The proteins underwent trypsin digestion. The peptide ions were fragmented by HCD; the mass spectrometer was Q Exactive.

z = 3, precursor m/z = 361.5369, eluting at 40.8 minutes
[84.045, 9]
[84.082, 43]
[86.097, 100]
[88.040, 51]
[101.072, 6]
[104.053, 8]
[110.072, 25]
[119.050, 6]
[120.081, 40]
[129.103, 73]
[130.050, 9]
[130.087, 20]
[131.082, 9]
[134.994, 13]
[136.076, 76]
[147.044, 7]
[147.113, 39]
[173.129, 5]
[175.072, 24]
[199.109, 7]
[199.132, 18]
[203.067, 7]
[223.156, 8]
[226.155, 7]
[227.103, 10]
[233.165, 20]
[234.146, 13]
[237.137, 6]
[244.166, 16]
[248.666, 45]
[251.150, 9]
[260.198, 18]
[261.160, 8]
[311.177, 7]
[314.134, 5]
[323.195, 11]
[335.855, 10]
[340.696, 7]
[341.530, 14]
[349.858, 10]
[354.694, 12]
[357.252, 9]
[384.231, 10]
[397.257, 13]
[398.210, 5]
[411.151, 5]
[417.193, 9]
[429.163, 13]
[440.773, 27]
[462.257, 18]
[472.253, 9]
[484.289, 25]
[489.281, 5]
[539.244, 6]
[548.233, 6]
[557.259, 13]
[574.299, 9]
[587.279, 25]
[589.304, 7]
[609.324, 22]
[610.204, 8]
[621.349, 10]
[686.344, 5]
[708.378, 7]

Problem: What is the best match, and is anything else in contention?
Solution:
#1 DSIRDVHIK, 99%

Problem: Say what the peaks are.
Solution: 84.082: imm(K-NH3) | 86.097: imm(L/I) | 88.040: a_1+ | 110.072: imm(H) | 129.103: y_1-H2O+ | 130.087: y_1-NH3+ | 147.113: y_1+ | 175.072: a_2+ | 199.132: y_3++ | 203.067: b_2+ | 223.156: int HI-CO | 237.137: int VH | 248.666: y_4++ | 251.150: int HI | 260.198: y_2+ | 323.195: y_8+++ | 384.231: y_6++ | 397.257: y_3+ | 440.773: y_7++ | 472.253: b_4+ | 484.289: y_8++ | 587.279: b_5+ | 686.344: b_6+